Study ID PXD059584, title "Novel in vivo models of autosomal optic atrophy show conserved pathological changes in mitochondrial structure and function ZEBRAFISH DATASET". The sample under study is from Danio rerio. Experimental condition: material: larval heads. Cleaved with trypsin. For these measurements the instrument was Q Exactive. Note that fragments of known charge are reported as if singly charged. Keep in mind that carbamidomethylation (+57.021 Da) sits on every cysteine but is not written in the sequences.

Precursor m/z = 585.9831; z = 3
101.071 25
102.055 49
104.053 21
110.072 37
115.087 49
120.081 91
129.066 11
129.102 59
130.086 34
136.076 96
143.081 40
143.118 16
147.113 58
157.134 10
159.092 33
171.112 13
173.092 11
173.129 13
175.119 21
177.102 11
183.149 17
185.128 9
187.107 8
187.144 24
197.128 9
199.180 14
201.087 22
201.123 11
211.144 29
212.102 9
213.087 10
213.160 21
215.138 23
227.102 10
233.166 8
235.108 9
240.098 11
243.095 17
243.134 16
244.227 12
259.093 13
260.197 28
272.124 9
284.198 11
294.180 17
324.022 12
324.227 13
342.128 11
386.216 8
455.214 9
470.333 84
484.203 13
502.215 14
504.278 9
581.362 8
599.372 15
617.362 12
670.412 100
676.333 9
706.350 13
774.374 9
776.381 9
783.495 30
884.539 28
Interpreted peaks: 147.113 (y1+) | 260.197 (y2+) | 187.144 (y3++) | 470.333 (y4+) | 599.372 (y5+) | 670.412 (y6+) | 783.495 (y7+) | 884.539 (y8+) | 143.081 (b2+) | 272.124 (b3+) | 502.215 (b5+) | 129.102 (y1-H2O+) | 130.086 (y1-NH3+) | 581.362 (y5-H2O+) | 484.203 (b5-H2O+) | 115.087 (a2+) | 324.227 (PLI internal) | 101.071 (imm. Q) | 102.055 (imm. E)
Proposed peptide: AAEETLEQTLAEPLIK [0.99]
Molecular formula: C77H130N18O28 | Error: -1.6 ppm | Explained intensity: 46% | Protein: Si:dkey-164f24.2 (si:dkey-164f24.2, A0A286Y8V3) | Protein positions: 94-109 | Protein's organism: Danio rerio | Stretches of unproven order: E4-T5, L6-Q8